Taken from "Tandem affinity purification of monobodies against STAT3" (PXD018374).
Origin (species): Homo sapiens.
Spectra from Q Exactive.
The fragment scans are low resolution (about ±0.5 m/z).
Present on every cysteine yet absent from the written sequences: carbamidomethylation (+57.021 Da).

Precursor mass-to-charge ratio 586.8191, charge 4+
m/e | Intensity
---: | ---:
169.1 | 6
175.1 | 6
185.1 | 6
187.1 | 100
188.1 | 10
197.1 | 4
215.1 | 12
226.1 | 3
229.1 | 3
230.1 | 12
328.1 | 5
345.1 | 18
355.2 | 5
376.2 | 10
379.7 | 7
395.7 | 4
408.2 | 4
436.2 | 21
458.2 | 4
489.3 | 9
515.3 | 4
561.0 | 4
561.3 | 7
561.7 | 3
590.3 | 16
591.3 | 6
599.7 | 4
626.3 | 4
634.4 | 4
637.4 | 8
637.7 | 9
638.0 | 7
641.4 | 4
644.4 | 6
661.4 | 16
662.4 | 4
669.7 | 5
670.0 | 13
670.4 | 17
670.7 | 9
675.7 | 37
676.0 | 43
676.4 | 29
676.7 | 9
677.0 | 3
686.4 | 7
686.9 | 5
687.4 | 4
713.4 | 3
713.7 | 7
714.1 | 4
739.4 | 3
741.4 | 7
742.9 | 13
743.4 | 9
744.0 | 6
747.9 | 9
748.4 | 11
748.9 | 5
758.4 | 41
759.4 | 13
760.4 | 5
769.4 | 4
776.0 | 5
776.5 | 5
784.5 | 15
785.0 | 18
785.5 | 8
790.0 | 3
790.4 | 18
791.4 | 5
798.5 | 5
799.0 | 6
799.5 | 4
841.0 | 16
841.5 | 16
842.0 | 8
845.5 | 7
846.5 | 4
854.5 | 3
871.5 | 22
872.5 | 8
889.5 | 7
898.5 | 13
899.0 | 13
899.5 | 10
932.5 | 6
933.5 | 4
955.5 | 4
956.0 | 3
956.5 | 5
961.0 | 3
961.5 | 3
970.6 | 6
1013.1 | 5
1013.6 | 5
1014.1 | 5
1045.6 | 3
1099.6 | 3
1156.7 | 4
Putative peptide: (ac)-TTAFLTLLGKLFS(ph)VIENGGLK, 25%; else TTAFLTLLGKLFS(ph)VIENGGLK(ac), 10%; else none of these, 65%
These differ only in where the modification sits.
Precursor neutral mass: 2343.247 Da
Annotation (top candidate): 590.3 = y16+++, 758.4 = b13++, 790.4 = b7+, 791.4 = b7+ iso1, 898.5 = y9-H3PO4+, 1045.6 = y10-H3PO4+, 1099.6 = b20++